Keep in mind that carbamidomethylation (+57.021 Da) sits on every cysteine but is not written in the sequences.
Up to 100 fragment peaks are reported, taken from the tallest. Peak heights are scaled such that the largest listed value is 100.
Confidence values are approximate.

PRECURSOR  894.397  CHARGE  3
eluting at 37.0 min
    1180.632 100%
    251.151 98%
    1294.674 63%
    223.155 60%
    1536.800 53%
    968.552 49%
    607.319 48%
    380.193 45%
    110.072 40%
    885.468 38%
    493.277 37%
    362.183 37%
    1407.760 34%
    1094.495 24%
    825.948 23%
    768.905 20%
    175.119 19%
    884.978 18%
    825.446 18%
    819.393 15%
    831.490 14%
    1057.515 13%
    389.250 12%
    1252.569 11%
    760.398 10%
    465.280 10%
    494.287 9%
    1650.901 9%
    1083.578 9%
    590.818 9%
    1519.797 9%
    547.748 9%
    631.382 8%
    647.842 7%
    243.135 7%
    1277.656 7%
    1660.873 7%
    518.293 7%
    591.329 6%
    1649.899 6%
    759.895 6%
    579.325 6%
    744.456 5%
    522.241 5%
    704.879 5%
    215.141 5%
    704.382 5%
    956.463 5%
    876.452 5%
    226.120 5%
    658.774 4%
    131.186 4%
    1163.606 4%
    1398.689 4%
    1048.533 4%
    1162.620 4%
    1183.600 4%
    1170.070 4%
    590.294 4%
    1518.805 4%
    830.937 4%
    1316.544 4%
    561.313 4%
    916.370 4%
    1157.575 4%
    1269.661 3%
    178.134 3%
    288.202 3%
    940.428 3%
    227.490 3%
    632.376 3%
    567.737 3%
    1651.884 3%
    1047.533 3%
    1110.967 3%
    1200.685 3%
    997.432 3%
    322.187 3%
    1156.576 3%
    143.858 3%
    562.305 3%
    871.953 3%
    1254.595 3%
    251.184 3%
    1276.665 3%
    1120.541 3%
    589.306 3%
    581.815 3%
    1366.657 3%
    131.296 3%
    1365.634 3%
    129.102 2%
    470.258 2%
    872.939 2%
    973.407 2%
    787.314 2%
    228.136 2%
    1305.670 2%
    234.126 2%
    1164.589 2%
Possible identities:
1) MMHTSAGAEGSGQALASPGSCLEEFR (likely, 70%)
Neutral mass: 2680.169 Da
Peaks accounted for: 175.119: y1 +R | 322.187: y2 +F | 226.120: y3^2+ +E | 940.428: y7 | 997.432: y8 +G | 1094.495: y9 +P | 547.748: y9^2+ | 1252.569: y11 +AS | 1365.634: y12 +L | 787.314: b8 | 916.370: b9 +E | 1316.544: b14 | 658.774: b14^2+ | 110.072: H immonium

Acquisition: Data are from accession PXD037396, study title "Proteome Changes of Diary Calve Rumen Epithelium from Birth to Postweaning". organism=Bos taurus. The sample: strain: Holstein; material: rumen epithelium. The sample was digested using trypsin. Setup: Q Exactive HF, HCD.